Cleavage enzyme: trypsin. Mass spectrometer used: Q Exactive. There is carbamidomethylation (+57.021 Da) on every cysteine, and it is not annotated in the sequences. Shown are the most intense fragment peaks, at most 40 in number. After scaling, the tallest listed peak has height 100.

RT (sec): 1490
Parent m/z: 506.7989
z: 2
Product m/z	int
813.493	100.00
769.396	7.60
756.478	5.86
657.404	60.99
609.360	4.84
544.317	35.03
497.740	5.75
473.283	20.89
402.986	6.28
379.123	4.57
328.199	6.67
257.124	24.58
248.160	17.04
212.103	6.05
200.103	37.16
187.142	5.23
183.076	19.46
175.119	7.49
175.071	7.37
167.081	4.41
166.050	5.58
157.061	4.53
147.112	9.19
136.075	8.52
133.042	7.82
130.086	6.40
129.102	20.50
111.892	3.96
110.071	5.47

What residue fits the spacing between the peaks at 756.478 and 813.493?
Measured gap 57.015 versus residue mass 57.021: a match to glycine (G).

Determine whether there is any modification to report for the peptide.
The answer is no.

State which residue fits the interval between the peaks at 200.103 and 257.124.
Observed 57.021, residue mass 57.021, matched to glycine (G).

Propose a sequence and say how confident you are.
AQGVLAAQVR, 0.99

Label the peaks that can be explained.
175.119: y1 +R | 473.283: y4 +AQV | 544.317: y5 +A | 657.404: y6 +L | 756.478: y7 +V | 813.493: y8 +G | 200.103: b2 +AQ | 257.124: b3 +G | 183.076: b2-NH3

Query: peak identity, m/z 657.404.
The peak at m/z 657.404 is assigned to y6, which represents the last 6 residues (LAAQVR), charge 1+.